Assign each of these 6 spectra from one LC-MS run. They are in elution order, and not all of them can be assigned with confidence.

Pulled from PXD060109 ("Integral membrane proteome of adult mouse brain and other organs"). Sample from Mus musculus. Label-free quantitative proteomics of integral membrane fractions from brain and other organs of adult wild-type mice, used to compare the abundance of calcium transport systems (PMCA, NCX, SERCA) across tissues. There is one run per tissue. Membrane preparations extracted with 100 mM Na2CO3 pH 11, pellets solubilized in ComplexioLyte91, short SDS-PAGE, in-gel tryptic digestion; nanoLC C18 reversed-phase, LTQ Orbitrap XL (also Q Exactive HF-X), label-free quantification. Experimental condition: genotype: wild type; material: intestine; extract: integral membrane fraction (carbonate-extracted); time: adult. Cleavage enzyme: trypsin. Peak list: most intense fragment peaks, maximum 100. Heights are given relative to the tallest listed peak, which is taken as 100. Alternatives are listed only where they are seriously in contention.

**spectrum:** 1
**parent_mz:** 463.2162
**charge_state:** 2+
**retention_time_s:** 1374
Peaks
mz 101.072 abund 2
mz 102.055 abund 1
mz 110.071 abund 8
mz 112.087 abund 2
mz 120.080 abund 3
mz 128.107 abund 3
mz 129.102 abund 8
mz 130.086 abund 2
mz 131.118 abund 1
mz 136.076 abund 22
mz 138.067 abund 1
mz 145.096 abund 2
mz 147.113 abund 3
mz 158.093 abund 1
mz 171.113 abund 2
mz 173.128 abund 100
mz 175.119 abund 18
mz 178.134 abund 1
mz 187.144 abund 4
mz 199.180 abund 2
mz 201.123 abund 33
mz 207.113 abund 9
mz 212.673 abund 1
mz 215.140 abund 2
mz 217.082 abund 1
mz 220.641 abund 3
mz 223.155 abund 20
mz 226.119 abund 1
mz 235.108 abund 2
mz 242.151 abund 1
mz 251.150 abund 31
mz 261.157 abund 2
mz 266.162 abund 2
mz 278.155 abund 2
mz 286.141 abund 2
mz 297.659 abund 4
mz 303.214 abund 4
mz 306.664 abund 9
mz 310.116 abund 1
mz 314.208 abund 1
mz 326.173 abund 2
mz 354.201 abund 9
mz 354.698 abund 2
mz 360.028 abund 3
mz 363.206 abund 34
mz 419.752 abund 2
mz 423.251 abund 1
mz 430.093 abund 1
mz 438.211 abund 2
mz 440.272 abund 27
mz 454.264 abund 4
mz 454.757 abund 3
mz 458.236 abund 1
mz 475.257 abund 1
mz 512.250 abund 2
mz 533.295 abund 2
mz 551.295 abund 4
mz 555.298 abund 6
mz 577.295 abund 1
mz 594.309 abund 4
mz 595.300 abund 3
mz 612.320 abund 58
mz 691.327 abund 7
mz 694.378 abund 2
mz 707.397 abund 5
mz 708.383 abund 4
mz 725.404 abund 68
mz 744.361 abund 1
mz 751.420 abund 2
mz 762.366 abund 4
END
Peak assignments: immonium E 102.055, y1-H2O 129.102, y1-NH3 130.086, immonium Y 136.076, y1 147.113, a2 207.113, b2 235.108, y2 261.157, y4 475.257, y6 691.327, y7-H2O 744.361, y7 762.366
Best candidate: YASEN(deam)VNK 70%; or YASENVN(deam)K 5%

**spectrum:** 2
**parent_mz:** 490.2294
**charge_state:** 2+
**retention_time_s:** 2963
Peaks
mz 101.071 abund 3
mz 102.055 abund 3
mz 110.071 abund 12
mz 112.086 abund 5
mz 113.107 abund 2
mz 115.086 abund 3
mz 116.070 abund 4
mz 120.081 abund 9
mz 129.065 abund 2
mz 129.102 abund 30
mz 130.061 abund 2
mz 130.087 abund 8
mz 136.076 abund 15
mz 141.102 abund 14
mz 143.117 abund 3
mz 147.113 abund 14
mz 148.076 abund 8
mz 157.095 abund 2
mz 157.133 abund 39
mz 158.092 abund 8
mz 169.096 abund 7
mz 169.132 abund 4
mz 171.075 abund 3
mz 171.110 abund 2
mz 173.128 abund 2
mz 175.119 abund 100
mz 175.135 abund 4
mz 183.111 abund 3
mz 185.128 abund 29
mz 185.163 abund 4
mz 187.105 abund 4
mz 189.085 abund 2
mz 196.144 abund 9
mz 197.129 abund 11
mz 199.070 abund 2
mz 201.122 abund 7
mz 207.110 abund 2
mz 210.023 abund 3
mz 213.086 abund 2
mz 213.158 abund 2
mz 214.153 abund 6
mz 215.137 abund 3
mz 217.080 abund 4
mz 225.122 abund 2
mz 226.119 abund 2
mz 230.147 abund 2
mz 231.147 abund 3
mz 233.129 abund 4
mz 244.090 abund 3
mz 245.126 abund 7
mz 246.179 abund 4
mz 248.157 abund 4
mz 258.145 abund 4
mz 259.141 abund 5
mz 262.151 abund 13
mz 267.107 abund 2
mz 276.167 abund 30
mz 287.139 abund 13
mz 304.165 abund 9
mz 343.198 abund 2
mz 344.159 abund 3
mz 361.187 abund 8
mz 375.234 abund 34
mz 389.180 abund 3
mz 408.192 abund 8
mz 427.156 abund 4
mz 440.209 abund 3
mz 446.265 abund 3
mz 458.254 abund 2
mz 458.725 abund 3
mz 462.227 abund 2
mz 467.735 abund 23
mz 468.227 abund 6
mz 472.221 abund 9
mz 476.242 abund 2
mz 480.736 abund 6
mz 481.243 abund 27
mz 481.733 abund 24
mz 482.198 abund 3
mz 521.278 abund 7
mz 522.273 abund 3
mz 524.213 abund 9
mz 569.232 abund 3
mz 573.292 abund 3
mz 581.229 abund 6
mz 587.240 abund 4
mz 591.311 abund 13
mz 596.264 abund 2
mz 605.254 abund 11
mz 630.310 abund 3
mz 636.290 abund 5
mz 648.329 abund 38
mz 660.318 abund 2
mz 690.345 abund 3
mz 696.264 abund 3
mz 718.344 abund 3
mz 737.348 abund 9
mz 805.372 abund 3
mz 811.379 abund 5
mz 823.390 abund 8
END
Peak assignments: immonium R-NH3 112.086, a2 157.133, y1-NH3 158.092, y1 175.119, b2 185.128, y2-NH3 259.141, y2 276.167, y3 427.156, y4 524.213, y5 581.229, y6 696.264
Best candidate: ALVDGPC(triox)TR 90%

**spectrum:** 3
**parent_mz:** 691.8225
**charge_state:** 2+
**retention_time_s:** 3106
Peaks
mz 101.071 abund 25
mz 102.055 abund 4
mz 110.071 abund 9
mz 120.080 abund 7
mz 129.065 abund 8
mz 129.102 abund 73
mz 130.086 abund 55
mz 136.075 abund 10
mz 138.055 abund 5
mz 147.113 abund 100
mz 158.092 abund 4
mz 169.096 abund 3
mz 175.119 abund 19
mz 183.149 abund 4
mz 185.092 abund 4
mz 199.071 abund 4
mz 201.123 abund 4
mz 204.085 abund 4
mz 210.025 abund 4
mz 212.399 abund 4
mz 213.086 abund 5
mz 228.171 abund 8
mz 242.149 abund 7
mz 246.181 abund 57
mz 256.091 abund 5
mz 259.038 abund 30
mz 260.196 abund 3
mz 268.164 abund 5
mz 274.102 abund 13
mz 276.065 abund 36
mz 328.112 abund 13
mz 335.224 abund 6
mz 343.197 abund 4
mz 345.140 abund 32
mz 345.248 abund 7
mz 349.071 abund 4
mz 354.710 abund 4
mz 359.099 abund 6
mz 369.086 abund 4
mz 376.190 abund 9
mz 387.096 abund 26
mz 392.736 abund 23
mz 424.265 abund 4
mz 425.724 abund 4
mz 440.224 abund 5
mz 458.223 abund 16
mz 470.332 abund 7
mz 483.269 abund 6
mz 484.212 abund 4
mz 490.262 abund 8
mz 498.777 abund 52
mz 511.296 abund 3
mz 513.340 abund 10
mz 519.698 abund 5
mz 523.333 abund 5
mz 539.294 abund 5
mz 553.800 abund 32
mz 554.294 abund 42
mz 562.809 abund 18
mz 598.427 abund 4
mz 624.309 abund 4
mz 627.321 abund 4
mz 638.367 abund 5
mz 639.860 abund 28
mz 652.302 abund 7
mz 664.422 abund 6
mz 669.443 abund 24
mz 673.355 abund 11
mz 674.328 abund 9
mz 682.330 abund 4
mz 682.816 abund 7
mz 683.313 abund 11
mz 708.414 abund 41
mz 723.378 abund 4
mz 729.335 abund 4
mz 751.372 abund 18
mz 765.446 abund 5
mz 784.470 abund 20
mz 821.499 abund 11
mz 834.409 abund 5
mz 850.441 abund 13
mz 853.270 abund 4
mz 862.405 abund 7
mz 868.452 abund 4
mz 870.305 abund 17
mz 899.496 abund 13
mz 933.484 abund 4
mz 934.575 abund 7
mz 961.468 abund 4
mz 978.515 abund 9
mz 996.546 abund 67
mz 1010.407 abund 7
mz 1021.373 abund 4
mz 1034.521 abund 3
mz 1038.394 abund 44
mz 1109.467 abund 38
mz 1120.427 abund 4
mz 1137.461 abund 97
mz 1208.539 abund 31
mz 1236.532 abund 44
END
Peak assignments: y1-H2O 129.102, y1-NH3 130.086, y1 147.113, internal PA 169.096, internal PD-CO 185.092, internal PD 213.086, y2-H2O 228.171, y2 246.181, internal PAV 268.164, b2 276.065, internal PDD 328.112, y6²⁺ 335.224, y3 345.248, a3 359.099, b3-H2O 369.086, b3 387.096, y7²⁺ 392.736, internal RPAV 424.265, internal DRPA 440.224, internal PDDR 484.212, y9-NH3²⁺ 490.262, y9²⁺ 498.777, y5 513.340, b9²⁺ 519.698, y10²⁺ 554.294, internal PDDRPA 652.302, y6 669.443, prec-H2O²⁺ 682.816, prec-NH3²⁺ 683.313, y7 784.470, b7-NH3 853.270, b7 870.305, y8 899.496, y9 996.546, b9-NH3 1021.373, b9 1038.394, a10 1109.467, b10-NH3 1120.427, b10 1137.461, a11 1208.539, b11 1236.532
Best candidate: C(cam)DQ(-nh3)PDDRPAVVK 75%

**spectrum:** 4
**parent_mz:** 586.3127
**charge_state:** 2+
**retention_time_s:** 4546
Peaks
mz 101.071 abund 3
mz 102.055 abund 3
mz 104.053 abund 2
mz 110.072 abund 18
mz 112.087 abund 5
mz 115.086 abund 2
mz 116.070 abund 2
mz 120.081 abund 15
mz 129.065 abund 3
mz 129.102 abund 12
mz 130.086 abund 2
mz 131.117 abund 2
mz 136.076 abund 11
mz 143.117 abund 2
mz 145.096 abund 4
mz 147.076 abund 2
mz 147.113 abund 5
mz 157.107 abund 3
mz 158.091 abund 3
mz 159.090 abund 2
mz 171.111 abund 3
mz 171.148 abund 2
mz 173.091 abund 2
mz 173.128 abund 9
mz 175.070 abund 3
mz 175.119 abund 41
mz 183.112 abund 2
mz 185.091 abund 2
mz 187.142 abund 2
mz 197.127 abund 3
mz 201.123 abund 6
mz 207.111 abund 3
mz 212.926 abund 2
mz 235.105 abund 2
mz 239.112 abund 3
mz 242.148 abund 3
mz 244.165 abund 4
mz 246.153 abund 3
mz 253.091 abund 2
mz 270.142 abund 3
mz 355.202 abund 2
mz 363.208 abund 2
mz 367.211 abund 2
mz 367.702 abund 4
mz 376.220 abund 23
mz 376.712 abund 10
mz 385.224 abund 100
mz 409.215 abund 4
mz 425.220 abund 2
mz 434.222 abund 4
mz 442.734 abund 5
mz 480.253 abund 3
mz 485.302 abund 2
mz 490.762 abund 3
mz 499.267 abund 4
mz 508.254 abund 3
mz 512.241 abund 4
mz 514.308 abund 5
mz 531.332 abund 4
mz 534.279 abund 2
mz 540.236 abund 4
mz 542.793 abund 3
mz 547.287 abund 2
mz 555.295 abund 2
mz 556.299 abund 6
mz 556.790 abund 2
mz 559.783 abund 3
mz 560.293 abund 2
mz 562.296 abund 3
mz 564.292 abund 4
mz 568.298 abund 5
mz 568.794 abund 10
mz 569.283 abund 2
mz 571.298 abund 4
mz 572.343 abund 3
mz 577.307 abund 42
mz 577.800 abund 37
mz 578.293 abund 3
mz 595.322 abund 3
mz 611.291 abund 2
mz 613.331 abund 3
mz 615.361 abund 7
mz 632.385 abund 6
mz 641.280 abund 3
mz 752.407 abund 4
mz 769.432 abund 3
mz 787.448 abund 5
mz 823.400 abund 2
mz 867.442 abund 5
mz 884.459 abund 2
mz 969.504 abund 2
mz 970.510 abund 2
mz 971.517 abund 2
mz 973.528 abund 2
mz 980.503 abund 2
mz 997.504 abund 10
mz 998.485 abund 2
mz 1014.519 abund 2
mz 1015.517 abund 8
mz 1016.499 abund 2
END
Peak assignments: immonium H 110.072, immonium R-NH3 112.087, a2 147.076, y1-H2O 157.107, y1-NH3 158.091, internal SL-CO 173.128, b2 175.070, y1 175.119, internal SL-H2O 183.112, internal SL 201.123, internal HT 239.112, internal DH 253.091, b3-H2O 270.142, y6-H2O²⁺ 376.220, y6-NH3²⁺ 376.712, y6²⁺ 385.224, y7-NH3²⁺ 434.222, y7²⁺ 442.734, y8-NH3²⁺ 490.762, b9²⁺ 499.267, a5 512.241, y4-NH3 514.308, y4 531.332, y9-NH3²⁺ 534.279, b5 540.236, y9²⁺ 542.793, prec-H2O²⁺ 577.307, prec-NH3²⁺ 577.800, y5-NH3 615.361, y5 632.385, b6 641.280, y6-NH3 752.407, y6 769.432, b8-H2O 823.400, y7-NH3 867.442, y7 884.459, a9 969.504, a9+i 970.510, a9+2i 971.517, y8-NH3 980.503, b9 997.504
Best candidate: SSLDHTSIRR 99%

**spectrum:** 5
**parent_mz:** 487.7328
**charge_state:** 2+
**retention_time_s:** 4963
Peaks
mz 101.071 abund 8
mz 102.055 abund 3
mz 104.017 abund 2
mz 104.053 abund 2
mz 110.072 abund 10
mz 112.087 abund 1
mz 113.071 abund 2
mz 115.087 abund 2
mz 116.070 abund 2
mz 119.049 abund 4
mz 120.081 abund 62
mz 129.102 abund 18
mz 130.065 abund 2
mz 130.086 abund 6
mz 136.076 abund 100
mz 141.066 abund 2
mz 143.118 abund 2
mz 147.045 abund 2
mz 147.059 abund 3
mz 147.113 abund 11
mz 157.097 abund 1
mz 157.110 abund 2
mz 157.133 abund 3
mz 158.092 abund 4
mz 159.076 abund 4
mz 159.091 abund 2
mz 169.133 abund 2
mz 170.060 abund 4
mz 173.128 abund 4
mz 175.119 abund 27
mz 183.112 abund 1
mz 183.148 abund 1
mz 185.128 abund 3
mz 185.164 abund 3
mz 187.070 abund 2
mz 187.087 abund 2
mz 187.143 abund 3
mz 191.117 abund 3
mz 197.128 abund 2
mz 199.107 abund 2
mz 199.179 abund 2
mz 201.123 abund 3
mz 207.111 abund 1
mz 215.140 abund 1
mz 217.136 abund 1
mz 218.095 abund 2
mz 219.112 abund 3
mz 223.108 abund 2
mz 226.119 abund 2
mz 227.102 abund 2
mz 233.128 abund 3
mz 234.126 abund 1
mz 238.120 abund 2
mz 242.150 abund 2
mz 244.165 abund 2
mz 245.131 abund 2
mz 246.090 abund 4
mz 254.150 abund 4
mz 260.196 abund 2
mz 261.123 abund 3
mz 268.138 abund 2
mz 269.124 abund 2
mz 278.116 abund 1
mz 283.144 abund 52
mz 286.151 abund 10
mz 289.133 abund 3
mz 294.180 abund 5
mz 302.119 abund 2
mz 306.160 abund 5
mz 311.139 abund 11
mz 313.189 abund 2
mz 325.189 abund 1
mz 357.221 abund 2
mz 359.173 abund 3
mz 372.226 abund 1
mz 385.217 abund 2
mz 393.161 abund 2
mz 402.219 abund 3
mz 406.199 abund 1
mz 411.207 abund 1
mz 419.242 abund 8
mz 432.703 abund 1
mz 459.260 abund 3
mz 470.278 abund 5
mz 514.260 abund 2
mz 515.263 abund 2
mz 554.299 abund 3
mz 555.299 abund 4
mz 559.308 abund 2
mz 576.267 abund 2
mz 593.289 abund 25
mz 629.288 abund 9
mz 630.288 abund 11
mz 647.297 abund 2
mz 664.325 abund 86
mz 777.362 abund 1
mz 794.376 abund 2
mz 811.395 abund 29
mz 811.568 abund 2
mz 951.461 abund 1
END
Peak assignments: immonium M 104.053, immonium R-NH3 112.087, immonium F 120.081, immonium Y 136.076, y1-H2O 157.110, y1-NH3 158.092, y1 175.119, internal FA-CO 191.117, internal LM-CO 217.136, internal AC(pam)-CO 218.095, internal FA 219.112, internal LM 245.131, internal AC(pam) 246.090, a2 283.144, y2-NH3 289.133, y2 306.160, b2 311.139, internal AC(pam)L 359.173, internal FAC(pam) 393.161, y3-NH3 402.219, y6²⁺ 406.199, y3 419.242, y4-NH3 576.267, y4 593.289, y5-NH3 647.297, y5 664.325, y6-NH3 794.376, y6 811.395
Best candidate: YFAC(pam)LMR 90%

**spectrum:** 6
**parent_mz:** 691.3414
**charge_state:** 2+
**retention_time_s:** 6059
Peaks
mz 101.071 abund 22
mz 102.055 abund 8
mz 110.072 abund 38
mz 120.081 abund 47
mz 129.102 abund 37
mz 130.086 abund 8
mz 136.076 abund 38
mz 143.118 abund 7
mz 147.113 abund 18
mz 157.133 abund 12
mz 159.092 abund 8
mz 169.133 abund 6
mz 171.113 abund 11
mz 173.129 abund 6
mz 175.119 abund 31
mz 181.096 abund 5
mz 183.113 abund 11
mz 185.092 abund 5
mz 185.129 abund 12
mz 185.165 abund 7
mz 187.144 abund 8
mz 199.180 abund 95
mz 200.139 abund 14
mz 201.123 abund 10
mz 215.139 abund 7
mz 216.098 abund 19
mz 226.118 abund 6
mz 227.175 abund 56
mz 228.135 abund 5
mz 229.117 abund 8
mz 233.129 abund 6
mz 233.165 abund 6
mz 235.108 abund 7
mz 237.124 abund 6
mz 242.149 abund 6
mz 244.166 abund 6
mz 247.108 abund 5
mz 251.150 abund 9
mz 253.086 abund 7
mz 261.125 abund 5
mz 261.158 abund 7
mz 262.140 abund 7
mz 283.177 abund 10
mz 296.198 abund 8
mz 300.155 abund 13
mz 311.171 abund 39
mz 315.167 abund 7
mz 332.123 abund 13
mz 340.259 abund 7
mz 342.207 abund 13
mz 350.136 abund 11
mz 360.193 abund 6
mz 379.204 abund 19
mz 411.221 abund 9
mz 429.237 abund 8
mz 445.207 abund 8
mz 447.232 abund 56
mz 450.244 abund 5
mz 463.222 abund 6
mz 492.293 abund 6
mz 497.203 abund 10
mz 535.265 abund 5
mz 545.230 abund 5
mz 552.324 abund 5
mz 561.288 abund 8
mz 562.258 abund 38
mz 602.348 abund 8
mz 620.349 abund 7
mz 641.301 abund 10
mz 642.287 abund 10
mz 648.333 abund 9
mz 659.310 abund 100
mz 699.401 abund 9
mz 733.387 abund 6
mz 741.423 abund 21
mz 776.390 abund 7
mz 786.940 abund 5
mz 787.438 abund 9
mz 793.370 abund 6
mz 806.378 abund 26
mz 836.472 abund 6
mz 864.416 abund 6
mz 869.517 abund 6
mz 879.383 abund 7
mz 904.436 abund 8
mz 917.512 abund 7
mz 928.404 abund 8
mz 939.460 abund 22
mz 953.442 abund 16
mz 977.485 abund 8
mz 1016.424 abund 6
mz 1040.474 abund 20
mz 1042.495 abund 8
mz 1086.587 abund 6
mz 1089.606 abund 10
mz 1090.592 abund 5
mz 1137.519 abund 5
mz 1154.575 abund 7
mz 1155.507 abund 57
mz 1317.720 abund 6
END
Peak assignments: immonium Q 101.071, immonium F 120.081, y1 175.119, a2 199.180, internal ID-CO 201.123, internal SQ 216.098, b2 227.175, internal ID 229.117, internal SF 235.108, internal DSF-H2O 332.123, internal DSF 350.136, b4-H2O 411.221, b4 429.237, y4 447.232, internal IDSF 463.222, internal DSFF 497.203, y5-NH3 545.230, y5 562.258, y6-H2O 641.301, y6-NH3 642.287, y6 659.310, y7 806.378, y8 953.442, y9 1040.474, y10 1155.507
Best candidate: IIDSFFPN(deam)GSQR 98%